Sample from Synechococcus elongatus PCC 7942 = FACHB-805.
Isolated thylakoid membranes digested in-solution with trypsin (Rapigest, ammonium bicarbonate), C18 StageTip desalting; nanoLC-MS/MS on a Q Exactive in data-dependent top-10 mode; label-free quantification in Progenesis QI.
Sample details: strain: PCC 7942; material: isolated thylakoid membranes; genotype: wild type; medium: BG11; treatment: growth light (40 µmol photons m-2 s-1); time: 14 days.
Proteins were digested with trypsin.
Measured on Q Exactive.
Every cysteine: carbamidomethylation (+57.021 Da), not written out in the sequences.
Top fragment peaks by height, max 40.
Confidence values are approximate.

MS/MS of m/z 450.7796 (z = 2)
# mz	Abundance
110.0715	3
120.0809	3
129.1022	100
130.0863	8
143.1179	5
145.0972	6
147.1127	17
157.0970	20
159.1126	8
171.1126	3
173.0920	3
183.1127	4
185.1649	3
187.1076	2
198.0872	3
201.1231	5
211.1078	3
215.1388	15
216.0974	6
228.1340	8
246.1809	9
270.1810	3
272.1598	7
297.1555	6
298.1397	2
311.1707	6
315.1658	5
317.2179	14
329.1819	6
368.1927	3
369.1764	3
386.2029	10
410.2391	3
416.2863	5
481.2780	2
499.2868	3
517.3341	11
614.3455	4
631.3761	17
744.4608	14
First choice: GVLNTVAVK, 0.99
Modified residues: none
Molecular formula: C40H73N11O12
Calculated mass: 899.5440 Da
Mass error: +0.7 ppm
Intensity explained: 83%
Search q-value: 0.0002
Protein's organism: Synechococcus sp.
Precursor neutral mass: 899.545 Da
Order not fixed by the main ion series: G1-V2
Peak annotations:
- 129.10: a2
- 130.09: y1-17
- 143.12: int. VA-28
- 147.11: y1
- 157.10: b2
- 171.11: int. VA
- 183.11: int. TV-18
- 198.09: int. NT-18
- 201.12: int. TV
- 216.10: int. NT
- 228.13: int. LN
- 246.18: y2
- 270.18: b3
- 272.16: int. TVA
- 297.16: int. NTV-18
- 311.17: int. LNT-18
- 315.17: int. NTV
- 317.22: y3
- 329.18: int. LNT
- 386.20: int. NTVA
- 416.29: y4
- 517.33: y5
- 614.35: y6-17
- 631.38: y6
- 744.46: y7